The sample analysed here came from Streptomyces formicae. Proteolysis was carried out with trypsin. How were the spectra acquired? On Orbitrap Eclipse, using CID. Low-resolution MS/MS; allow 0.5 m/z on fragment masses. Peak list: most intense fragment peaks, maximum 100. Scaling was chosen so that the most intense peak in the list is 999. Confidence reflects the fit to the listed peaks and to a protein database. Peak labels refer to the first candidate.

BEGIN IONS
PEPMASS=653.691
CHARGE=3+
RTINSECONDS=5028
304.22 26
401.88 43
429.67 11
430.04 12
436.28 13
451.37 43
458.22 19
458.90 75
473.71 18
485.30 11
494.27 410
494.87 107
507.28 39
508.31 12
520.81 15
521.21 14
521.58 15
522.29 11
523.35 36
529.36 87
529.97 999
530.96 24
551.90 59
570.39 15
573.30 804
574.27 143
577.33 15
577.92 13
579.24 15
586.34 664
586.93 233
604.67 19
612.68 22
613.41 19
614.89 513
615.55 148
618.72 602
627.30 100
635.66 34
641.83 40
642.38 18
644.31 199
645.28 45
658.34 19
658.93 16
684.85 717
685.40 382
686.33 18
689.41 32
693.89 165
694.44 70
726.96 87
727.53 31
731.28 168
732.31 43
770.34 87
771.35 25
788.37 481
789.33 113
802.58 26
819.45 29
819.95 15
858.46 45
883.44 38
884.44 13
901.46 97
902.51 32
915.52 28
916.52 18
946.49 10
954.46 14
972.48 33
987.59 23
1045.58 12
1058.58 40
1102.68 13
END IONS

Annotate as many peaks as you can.
304.22 -> y2, 451.37 -> y9 2+, 494.27 -> b7 2+, 529.97 -> b8 2+, 573.30 -> y5, 574.27 -> y5 M+1, 586.34 -> b9 2+, 614.89 -> b10 2+, 644.31 -> y6, 645.28 -> y6 M+1, 684.85 -> b12-H2O 2+, 689.41 -> b4, 693.89 -> b12 2+, 726.96 -> y15-H2O 2+, 731.28 -> y7, 732.31 -> y7 M+1, 770.34 -> y8-H2O, 788.37 -> y8, 789.33 -> y8 M+1, 802.58 -> b5, 819.45 -> b15-H2O 2+, 883.44 -> y9-H2O, 884.44 -> y9-H2O M+1, 901.46 -> y9, 902.51 -> y9 M+1, 972.48 -> y10, 987.59 -> b7, 1058.58 -> b8

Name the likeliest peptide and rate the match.
(tmtpro)-AIEALNAALGSAPGDER
Assignment confidence: good, 90%
Alternative assignments: none in contention

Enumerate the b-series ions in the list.
b4, b5, b7, b8, b9, b10 and b12.

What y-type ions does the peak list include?
y2, y5, y6, y7, y8, y9 and y10.